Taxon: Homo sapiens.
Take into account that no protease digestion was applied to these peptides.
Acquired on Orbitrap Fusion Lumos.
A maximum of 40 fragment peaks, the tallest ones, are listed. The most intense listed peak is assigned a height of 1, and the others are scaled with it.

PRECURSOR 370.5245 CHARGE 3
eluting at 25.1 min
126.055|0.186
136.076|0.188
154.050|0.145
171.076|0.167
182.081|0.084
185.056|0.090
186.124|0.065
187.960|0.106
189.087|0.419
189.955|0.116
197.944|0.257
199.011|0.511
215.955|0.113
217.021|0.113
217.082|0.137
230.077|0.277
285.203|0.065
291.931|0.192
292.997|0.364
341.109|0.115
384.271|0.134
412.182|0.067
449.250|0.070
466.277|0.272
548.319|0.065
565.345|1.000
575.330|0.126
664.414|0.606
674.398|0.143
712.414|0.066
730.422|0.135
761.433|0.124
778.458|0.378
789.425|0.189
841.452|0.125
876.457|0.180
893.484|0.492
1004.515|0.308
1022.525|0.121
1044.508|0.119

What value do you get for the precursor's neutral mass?
M = (m/z − 1.00728) × 3 = 1108.552 Da.

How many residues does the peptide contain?
Length: 9 residues.

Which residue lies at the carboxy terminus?
Y, tyrosine.

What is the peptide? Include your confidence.
SEDNVVRKY (confidence 99%)

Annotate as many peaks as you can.
136.076 → Y immonium
182.081 → y1
189.087 → a2
217.082 → b2
230.077 → internal DN
285.203 → internal RK
384.271 → internal VRK
449.250 → y3-NH3
466.277 → y3
548.319 → y4-NH3
565.345 → y4
664.414 → y5
761.433 → y6-NH3
778.458 → y6
876.457 → y7-NH3
893.484 → y7
1004.515 → y8-H2O
1022.525 → y8

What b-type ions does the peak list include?
b2.

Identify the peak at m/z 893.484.
The peak at m/z 893.484 is y7: the last 7 residues (DNVVRKY), charge 1+.

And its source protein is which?
Voltage-dependent P/Q-type calcium channel subunit alpha-1A (CACNA1A, O00555), residues 82 to 90; number of other genes with the same peptide: 1.